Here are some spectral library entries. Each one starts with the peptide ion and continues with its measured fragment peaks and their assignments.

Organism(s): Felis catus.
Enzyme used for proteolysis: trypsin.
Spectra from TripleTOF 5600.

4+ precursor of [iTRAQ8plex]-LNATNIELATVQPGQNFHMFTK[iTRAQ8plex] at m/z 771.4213
110.073;1748 [immonium H]
139.089;695
141.095;561
143.102;1390
145.097;546
147.109;695
155.081;1006
173.127;972
173.136;646
183.113;596
186.089;795
201.124;546
201.180;2145
203.184;1404
205.189;944
215.135;846
219.196;1797
221.199;697
223.200;795
228.136;993
254.151;646
268.166;1241
283.136;993
300.136;663
305.211;2284 [tag ion]
323.221;660
376.249;1142
390.299;659 [a(1)]
397.181;894 [int PGQN]
400.734;844
404.283;714
418.292;4380 [b(1)]
418.314;596
451.309;1837 [y(1)]
451.329;1093
499.220;661
527.221;562
530.799;559
531.330;548
532.329;3201
532.348;1837 [b(2)]
544.248;1058 [int PGQNF]
548.376;611
552.342;895
552.370;1191 [y(2)]
603.372;3127 [b(3)]
603.412;745
637.331;809 [y(14)+++]
653.308;1191
665.322;795
681.302;1142
681.332;1169
686.408;2349 [b(4)-H2O]
686.429;1241
687.393;548 [b(4)-NH3]
699.420;1292
699.440;1589 [y(3)]
704.396;646
704.427;2532 [b(4)]
747.326;646
747.393;560 [y(10)-NH3++]
755.418;638
755.879;1174 [y(10)++]
764.338;758
774.450;659
790.475;745 [a(5)]
793.347;674
800.431;1093
800.479;844
801.409;709
801.445;695 [b(5)-NH3]
812.375;1340
818.463;10000 [b(5)]
818.514;1539
819.445;1191
819.485;1952
830.454;1738
830.485;1589 [y(4)]
903.560;697 [a(6)]
931.546;2681
931.555;1738 [b(6)]
932.522;548
932.576;695
940.393;659
940.490;695
967.500;795
967.531;1340 [y(5)]
1043.562;872 [b(7)-NH3]
1060.576;3218
1060.602;3555 [b(7)]
1060.625;1808
1061.555;1042
1109.517;559
1114.585;646 [y(6)]
1173.652;695
1206.601;596
1292.604;575
1317.581;596
1327.717;695
1510.796;1548 [y(10)]
Probability correct: 99%

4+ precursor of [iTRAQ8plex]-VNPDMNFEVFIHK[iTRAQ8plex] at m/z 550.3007
104.052;781 [immonium M]
110.071;3201 [immonium H]
136.074;521
139.086;781
141.094;1288
143.101;1816
143.110;656
145.109;1295
147.107;1089
149.114;761
156.074;608
157.097;608
161.109;651
163.108;524
167.078;521
185.092;1951
195.077;990
201.125;1107
201.181;3552
203.182;1484
205.191;1185
211.111;478
212.103;647
213.086;3904
217.099;478
219.079;738
219.148;521
219.193;1758
221.193;825
223.202;912
229.125;664
233.164;608
234.118;834
234.128;703
245.091;825
246.090;2314
247.140;588
249.123;786
250.122;608
251.157;663
262.117;786
262.139;478
266.163;501
277.116;1929
289.188;975
292.091;533
293.072;964
294.712;564
304.222;829
304.238;656
305.203;2236
305.207;2815
310.106;478
323.225;435
327.142;652
344.135;490
348.136;608
366.177;435
368.188;663
370.189;825
374.147;608
376.189;1703 [int FEV]
376.277;608
376.294;742
391.156;1508
391.168;608
393.153;478
398.217;435 [int FIH]
403.266;521
404.275;10000 [b(1)]
434.249;478
441.145;849
450.317;696
451.307;3455
451.324;4685 [y(1)]
458.175;566
473.197;651
477.176;522
482.262;446
489.263;436
490.323;920 [a(2)]
505.176;533
518.305;3811
518.323;5664 [b(2)]
587.380;478 [a(3)]
588.354;2058
588.373;1979 [y(2)]
588.381;3748
615.381;533 [b(3)]
630.346;490
701.440;651
701.459;643 [y(3)]
701.467;1489
730.386;1055
730.416;1963 [b(4)]
734.282;578 [int PDMNFE]
848.526;663
848.529;1663 [y(4)]
947.617;505
1076.613;521
Probability correct: 99%

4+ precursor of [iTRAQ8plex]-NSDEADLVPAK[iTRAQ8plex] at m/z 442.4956
136.074;1097
139.085;914
141.097;1097
143.106;1884
145.108;1283
158.083;4778
160.090;3562
160.123;1100
161.117;1279
162.094;6089
163.099;10000
170.111;914
172.125;1279
174.135;963
175.118;1100
188.149;1197
201.121;917
201.183;2932
204.154;967
205.189;917
211.120;967
219.195;1197
223.199;1646
230.126;1107
305.199;1877
305.208;2812
305.221;1877
313.163;731
316.110;731
317.198;1279
404.275;1610
405.364;1835
419.257;2061 [b(1)]
420.242;2610
445.266;787
449.255;738
451.312;3660 [y(1)]
505.273;552
506.271;731
522.347;2061 [y(2)]
548.378;598
619.381;598
619.420;967 [y(3)]
621.319;1466 [b(3)]
679.428;731
704.409;366
712.471;418
722.409;369
750.361;1515 [b(4)]
778.419;548
793.380;366
804.363;369 [b(5)-NH3]
821.408;548 [b(5)]
919.433;366
936.403;1829 [b(6)]
936.457;834
Probability correct: 99%

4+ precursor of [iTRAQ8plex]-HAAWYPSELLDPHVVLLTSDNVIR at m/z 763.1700
110.070;3494 [immonium H]
130.066;1613
136.078;2688 [immonium Y]
141.092;2151
159.090;6182 [immonium W]
160.091;1691
166.061;1617
172.100;1617
175.117;2429 [y(1)]
185.091;1694
201.182;1882
207.123;3767
219.193;1954
235.116;10000
257.156;4570 [b(2)++]
292.679;2156 [b(3)++]
296.126;4033
305.216;1349 [tag ion]
314.140;5986
323.229;1613
330.171;1886
334.181;2957
371.711;2957
385.720;1758 [b(4)++]
386.216;2424
392.247;1886
414.273;2419 [a(1)]
427.223;4839 [int PSEL]
433.256;2151 [int PHVV]
442.259;2957
442.263;4302 [b(1)]
442.286;2419
451.313;3303
485.310;1344 [a(2)]
501.309;4570 [y(4)]
512.286;1349
513.303;5376 [b(2)]
513.326;2151
534.258;1426
542.260;1344
584.338;6187 [b(3)]
584.367;4033
586.323;1613
590.355;1497
609.336;1613
623.815;1686 [b(8)++]
629.310;1344
655.323;5107
655.362;1344
656.346;2688
703.381;2419 [y(6)]
724.411;1344
728.388;1344
742.440;2688
743.419;1613
744.408;3040
754.393;1416
760.411;1686
770.408;1344
770.435;2491 [b(4)]
771.418;2223
776.427;1349
804.411;5913 [y(7)]
804.444;1882
818.368;1613
861.447;1691
867.388;1627
905.503;1617 [a(5)]
917.489;3494
917.520;5059 [y(8)]
917.572;1421
933.458;1344
933.464;3225
933.497;5107 [b(5)]
934.487;1567
1010.557;1954 [y(18)++]
1019.531;1416
1030.603;9141 [y(9)]
1031.558;3225
1031.636;2688
1040.467;1349
1059.575;1344
1087.584;1564
1129.610;2957
1129.638;7529
1129.662;2688 [y(10)]
1129.699;2419
1130.682;3765
1130.723;2424
1131.667;2161
1228.676;1613
1228.723;6182 [y(11)]
1229.693;2494
1230.745;1951
1366.772;2502
1462.790;2419
1462.844;2424 [y(13)]
1462.868;5107
1463.813;4307
1464.891;1490
Probability correct: 99%

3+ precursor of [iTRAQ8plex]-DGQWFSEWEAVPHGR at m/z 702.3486
110.070;2065 [immonium H]
130.064;3533
132.079;1677
136.077;990
139.085;762
141.093;762
143.119;685
145.102;922
155.081;838
159.091;10000 [immonium W]
175.120;2072 [y(1)]
187.091;685
201.185;1857
203.186;685
207.120;1223
216.109;762
219.191;1544
223.201;762
232.144;1219 [y(2)]
235.108;769
235.120;2690
288.133;762
298.118;762
304.225;838
305.205;998
305.228;934
309.169;762
316.121;990
319.157;763
322.237;914
323.224;840
352.175;839 [y(3)-NH3]
369.194;762 [y(3)]
370.165;1011
403.167;762
418.298;3542
420.237;3909 [b(1)]
431.208;1069
449.219;2368 [y(4)-NH3]
449.244;762
451.310;1284
451.333;763
452.271;838
466.247;6572 [y(4)]
466.271;998
477.246;937
477.273;1239
482.268;762
482.290;2598
494.276;1552
494.303;838
565.322;2092 [y(5)]
576.319;762
577.315;838 [a(3)]
577.339;1447
581.353;1752
597.306;728
604.339;762
605.308;6309
605.329;4470 [b(3)]
636.328;1011
636.361;3770 [y(6)]
638.370;762
638.396;914
677.316;763
677.363;838
693.399;858
710.380;1316
747.380;1467 [y(7)-H2O]
763.373;762
763.405;762 [a(4)]
763.432;1066
764.404;934
765.404;2445 [y(7)]
765.431;1219
791.364;1317
791.390;2156 [b(4)]
791.415;3381
822.465;914
836.478;706
847.437;762
920.539;2615
938.441;1219
950.539;1523
951.480;2368 [y(8)]
951.501;838
1007.512;1219
1008.542;916
1025.528;1219
1080.525;1525 [y(9)]
1099.637;1163
1099.675;879
1136.518;726 [b(7)-H2O]
1154.511;2478
1154.555;1066 [b(7)]
1154.651;838
1167.506;1295
1167.555;1606 [y(10)]
1167.596;1143
1261.757;838
Probability correct: 90%

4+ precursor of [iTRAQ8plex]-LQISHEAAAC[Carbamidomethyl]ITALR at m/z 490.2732
110.071;2016 [immonium H]
110.085;857
132.083;1179
139.085;1061
141.092;946
143.105;1535
145.104;2241
147.116;825
149.115;858
153.106;1179
153.128;825
154.122;4905
157.135;860
159.091;4992
163.096;944
163.110;944
171.117;825
175.122;2371 [y(1)]
183.151;1336
201.180;1771
201.189;1064
203.184;2402
205.191;1898
219.191;2068
221.194;2842
223.204;1179
225.163;1061
265.681;825
266.225;10000
269.124;1769
288.211;858
304.234;857
305.209;3514
305.220;1191
305.229;825
313.173;826
320.237;4195
339.211;653
359.240;1418 [y(3)]
362.242;1511
374.235;654
376.239;1061
376.269;944
377.254;1415
404.276;1650
405.269;860
406.267;771
416.272;857
418.290;5827 [b(1)]
418.318;944
426.247;655
428.265;708
433.268;889 [b(5)-H2O++]
434.258;1429
442.271;1125 [b(5)++]
451.305;4871
451.328;5236
453.269;653
460.287;4052 [y(4)]
462.327;975
467.233;653
475.318;1395
508.343;1683
517.368;1094
519.354;1211
531.363;708
531.406;740
538.355;828
546.341;1361
546.375;946
547.328;1415
547.354;1061
548.376;2546
561.364;742
564.384;740
565.364;1650
566.347;948
577.829;1650 [b(8)++]
598.385;2358
619.344;1415
620.370;1299
623.364;1866
625.326;708
630.446;708
659.438;1061 [b(3)]
662.418;1125
678.373;828
679.356;740
694.412;1420
718.458;654
719.435;708
728.457;1448 [b(4)-H2O]
733.454;1179
746.489;1297
751.419;1157
790.469;975
984.581;710 [a(6)]
1012.571;3003 [b(6)]
1012.639;1061
1083.617;1774 [b(7)]
Probability correct: 99%